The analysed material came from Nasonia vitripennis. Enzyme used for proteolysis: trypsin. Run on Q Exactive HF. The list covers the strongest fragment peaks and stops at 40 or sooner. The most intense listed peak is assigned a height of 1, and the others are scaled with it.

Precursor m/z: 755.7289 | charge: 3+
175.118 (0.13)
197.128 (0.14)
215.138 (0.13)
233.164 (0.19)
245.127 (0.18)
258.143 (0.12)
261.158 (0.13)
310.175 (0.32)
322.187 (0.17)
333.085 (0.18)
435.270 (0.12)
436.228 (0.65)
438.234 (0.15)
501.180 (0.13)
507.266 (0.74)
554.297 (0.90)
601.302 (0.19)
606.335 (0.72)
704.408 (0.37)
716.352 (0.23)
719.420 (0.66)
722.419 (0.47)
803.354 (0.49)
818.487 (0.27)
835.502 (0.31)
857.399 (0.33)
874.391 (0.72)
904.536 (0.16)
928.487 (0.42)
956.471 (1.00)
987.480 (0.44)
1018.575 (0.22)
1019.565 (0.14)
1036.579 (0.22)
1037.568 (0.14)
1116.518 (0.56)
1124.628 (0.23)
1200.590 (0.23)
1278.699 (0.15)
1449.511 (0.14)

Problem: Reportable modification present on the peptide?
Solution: No, nothing to report.

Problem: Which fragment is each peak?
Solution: 438.234 is y3+; 601.302 is y4+; 803.354 is y6+; 874.391 is y7+; 987.480 is y8+; 1116.518 is y9+; 322.187 is b3+; 435.270 is b4+; 722.419 is b7+; 835.502 is b8+; 1036.579 is b10+; 1278.699 is b12+; 258.143 is y2-NH3+; 704.408 is b7-H2O+; 1018.575 is b10-H2O+

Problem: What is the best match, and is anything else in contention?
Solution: AHLLSTVISNIEIASDYYQK [confident]
Likely co-fragmented peptide: DGC[+57.0215]LNC[+57.0215]IEENDEVLVAGFGR, 3+, precursor 756.34. Ions: 175.118 is y1+; 333.085 is b3+; 436.228 is y4+; 507.266 is y5+; 606.335 is y6+; 719.420 is y7+; 818.487 is y8+